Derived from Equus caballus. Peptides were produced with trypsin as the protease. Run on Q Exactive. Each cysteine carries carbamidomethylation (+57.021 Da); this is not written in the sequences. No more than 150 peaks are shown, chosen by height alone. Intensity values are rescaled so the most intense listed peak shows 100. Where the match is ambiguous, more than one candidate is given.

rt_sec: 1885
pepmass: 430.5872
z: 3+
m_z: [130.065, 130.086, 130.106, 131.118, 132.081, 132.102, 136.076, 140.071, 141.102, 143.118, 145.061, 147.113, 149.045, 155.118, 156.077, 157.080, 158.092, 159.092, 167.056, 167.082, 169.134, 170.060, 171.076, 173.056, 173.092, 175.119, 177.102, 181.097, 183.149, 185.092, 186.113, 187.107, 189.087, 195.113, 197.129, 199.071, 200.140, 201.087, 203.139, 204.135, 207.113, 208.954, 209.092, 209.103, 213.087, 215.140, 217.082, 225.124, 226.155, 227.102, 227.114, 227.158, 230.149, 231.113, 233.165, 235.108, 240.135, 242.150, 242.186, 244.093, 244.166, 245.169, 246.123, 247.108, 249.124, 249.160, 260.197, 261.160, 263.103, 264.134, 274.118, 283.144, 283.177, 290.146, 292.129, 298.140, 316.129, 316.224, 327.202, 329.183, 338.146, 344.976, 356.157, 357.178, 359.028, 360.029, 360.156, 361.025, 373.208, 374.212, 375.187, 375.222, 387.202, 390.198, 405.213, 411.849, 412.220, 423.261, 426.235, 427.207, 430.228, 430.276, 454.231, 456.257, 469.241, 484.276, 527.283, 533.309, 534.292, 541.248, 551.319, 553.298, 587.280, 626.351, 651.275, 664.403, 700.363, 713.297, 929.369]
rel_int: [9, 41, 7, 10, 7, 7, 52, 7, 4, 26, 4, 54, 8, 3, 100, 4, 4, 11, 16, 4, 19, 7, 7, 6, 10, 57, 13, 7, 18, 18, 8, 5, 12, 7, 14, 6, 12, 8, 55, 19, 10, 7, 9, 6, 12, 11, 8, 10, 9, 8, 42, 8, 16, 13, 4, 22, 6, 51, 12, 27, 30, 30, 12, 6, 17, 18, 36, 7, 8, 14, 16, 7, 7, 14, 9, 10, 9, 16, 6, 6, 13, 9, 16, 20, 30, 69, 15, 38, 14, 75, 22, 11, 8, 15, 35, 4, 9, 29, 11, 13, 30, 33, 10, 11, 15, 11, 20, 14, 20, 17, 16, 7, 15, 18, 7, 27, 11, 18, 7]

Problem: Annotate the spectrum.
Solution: 147.11: y1+; 136.08: immonium Y; 130.09: y1-NH3+; 260.20: y2+; 423.26: y3+; 664.40: y5+; 534.29: y4-NH3+; 527.28: b5+; 626.35: b6+; 551.32: y4+; 230.15: b2+; 533.31: y4-H2O+; 242.19: y2-H2O+; 412.22: b4-H2O+; 283.18: b3-H2O+

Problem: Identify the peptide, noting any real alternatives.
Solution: TKAEPVIQYLK
ID confidence: secure
Other contenders: none found

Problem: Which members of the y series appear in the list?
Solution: y1, y2, y3, y4 and y5.

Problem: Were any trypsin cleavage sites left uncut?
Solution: Cleavage did not occur after K2; the total is 1.

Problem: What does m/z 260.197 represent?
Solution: At m/z 260.197: y2+, corresponding to the last 2 residues (LK), charge 1+.